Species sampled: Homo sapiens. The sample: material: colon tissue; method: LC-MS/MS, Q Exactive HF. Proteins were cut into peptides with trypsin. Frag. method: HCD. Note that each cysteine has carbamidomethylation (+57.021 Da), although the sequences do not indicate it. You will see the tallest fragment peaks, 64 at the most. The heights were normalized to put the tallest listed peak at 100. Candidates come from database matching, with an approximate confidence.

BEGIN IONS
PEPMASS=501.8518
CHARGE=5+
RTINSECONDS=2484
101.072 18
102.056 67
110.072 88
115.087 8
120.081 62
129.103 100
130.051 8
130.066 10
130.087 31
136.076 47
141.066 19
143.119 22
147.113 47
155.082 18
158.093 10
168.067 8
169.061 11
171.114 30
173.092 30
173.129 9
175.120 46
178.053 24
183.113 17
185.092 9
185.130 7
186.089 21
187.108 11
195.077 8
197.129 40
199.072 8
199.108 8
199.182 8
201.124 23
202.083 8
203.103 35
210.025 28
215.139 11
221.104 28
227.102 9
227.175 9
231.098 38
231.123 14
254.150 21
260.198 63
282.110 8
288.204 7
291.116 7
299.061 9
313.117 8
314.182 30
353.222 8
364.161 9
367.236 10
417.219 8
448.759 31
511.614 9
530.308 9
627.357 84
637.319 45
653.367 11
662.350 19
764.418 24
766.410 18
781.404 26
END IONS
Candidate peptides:
#1 TESNQEVANPEHYIKHPLQNR picked at isotope +1 - 0.90
Modified residues: none
Intensity explained: 36%
Backbone bonds with an ion: 8 of 20
Taxon: Homo sapiens
Neutral mass: 2504.223 Da (M+1 peak)
Stretches of unproven order: T1-E2, S3-N9, P10-E11, H12-K15, Q19-N20
Peak identities: Imm-Q = 101.072 | Imm-E = 102.056 | Imm-H = 110.072 | Imm-Y = 136.076 | y1-NH3 = 158.093 | y1 = 175.120 | a2 = 203.103 | b2 = 231.098 | y5 2+ = 314.182 | internal PEH = 364.161 | y3 = 417.219 | y4 = 530.308 | y5 = 627.357 | y10 2+ = 653.367 | y6 = 764.418 | y12 2+ = 766.410